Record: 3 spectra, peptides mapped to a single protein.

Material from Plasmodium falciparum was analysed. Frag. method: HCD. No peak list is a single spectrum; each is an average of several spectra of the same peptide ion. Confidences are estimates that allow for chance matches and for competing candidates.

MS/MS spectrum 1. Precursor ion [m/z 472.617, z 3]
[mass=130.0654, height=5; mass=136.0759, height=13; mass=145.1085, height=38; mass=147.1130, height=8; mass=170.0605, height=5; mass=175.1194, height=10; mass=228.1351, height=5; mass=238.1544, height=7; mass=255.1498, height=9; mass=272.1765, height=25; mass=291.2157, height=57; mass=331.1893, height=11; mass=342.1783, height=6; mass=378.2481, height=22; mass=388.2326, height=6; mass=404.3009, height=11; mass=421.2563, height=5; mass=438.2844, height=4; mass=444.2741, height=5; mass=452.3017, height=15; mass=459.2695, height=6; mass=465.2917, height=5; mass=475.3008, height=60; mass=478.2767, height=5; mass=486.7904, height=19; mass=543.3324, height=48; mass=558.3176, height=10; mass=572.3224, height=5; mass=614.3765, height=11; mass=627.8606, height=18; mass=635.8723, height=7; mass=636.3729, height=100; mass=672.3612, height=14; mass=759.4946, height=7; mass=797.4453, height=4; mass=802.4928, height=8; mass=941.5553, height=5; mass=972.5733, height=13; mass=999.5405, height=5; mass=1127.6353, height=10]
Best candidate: [iTRAQ4plex]-WINNLRPSK[iTRAQ4plex] (99%)
Annotated peaks: 475.30 (y(3)); 291.22 (y(1)); 543.33 (y(8)(2+)); 145.11 (whole tag); 378.25 (y(2)); 486.79 (y(7)(2+)); 672.36 (b(4)); 972.57 (y(7)); 331.19 (b(1)); 614.38 (y(4)-NH3); 558.32 (b(3)); 238.15 (y(3)(2+)); 342.18 (internal-INN); 941.56 (b(6)); 228.14 (internal-IN); 421.26 (y(6)-NH3(2+)); 444.27 (b(2)); 478.28 (y(7)-NH3(2+))

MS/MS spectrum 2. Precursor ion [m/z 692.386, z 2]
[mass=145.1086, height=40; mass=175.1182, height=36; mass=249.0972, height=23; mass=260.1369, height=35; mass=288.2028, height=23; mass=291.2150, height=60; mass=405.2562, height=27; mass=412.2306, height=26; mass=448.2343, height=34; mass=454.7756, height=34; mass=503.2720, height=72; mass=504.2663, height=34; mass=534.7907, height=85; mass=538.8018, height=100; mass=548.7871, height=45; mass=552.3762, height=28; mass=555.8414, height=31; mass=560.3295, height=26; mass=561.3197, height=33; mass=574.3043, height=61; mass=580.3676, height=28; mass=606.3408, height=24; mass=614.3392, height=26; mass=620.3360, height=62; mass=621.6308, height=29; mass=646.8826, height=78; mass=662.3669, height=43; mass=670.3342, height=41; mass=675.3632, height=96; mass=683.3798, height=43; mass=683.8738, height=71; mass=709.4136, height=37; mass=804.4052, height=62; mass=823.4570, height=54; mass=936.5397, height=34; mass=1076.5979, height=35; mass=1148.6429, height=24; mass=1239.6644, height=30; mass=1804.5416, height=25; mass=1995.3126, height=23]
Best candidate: [iTRAQ4plex]-YK[iTRAQ4plex]ENIC[Carbamidomethyl]LR (99%)
Annotated peaks: 538.80 (y(7)(2+)); 675.36 (y(5)); 683.87 (p-NH3(2+)); 804.41 (y(6)); 823.46 (b(4)); 548.79 (b(6)(2+)); 683.38 (p-H2O(2+)); 145.11 (whole tag); 709.41 (b(3)); 175.12 (y(1)); 1076.60 (y(7)); 936.54 (b(5)); 448.23 (y(3)); 561.32 (y(4)); 552.38 (a(2)); 580.37 (b(2)); 412.23 (b(4)(2+)); 288.20 (y(2))

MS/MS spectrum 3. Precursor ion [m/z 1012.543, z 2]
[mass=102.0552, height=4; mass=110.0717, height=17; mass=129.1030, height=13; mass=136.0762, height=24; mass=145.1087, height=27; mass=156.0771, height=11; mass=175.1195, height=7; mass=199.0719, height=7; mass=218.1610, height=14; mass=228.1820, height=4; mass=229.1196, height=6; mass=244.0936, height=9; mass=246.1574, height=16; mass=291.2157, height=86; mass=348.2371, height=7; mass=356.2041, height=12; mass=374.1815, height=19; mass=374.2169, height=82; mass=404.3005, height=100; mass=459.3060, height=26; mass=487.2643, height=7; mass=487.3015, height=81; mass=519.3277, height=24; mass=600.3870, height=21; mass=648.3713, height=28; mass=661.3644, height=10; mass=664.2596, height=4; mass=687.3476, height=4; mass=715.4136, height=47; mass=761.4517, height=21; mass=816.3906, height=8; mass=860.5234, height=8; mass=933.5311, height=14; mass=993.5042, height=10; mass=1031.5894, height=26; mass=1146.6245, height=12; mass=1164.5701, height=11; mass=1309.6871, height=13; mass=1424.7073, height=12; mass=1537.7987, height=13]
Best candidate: [iTRAQ4plex]-TQIIDYDGNVIEDLK[iTRAQ4plex] (99%)
Annotated peaks: 404.30 (y(2)); 291.22 (y(1)); 374.22 (b(2)); 487.30 (b(3)); 715.41 (b(5)); 648.37 (y(4)); 145.11 (whole tag); 459.31 (a(3)); 1031.59 (y(8)); 136.08 (immonium Y); 519.33 (y(3)); 600.39 (b(4)); 761.45 (y(5)); 246.16 (b(1)); 218.16 (a(1)); 1309.69 (y(10)); 1537.80 (y(12)); 1146.62 (y(9)); 1424.71 (y(11)); 356.20 (b(2)-H2O); 1164.57 (b(9)); 993.50 (b(7)); 860.52 (y(6)); 229.12 (internal-ID); 102.06 (immonium E)

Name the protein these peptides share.
Protein SEY1 homolog (SEY1, Q8ILT5).

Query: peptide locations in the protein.
TQIIDYDGNVIEDLK (8-22), WINNLRPSK (258-266), YKENICLR (360-367).

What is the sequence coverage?
Sequence coverage is 3% (32 of 937 residues).